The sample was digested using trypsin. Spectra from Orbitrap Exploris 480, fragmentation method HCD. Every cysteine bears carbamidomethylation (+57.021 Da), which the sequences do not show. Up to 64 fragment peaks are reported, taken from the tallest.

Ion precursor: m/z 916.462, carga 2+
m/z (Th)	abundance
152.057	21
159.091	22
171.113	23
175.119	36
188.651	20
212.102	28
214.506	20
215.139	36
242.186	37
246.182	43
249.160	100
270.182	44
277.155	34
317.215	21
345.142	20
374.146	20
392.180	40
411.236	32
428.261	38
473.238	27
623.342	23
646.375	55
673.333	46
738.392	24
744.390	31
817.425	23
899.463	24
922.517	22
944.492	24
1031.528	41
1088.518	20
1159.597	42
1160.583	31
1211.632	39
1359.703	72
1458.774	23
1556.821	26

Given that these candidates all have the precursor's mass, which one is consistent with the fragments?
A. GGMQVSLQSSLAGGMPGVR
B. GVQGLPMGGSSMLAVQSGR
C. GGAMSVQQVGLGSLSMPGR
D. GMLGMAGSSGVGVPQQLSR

Answer: A
Per candidate, the matched b and y ions number 9 for A, 1 for B, 1 for C and 1 for D.

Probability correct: 99%
Matched peaks:
- y1, 175.119
- y4, 428.261
- y8, 744.390
- y10, 944.492
- y11, 1031.528
- y14, 1359.703
- y15, 1458.774
- b4, 374.146
- b7, 673.333
- y4-NH3, 411.236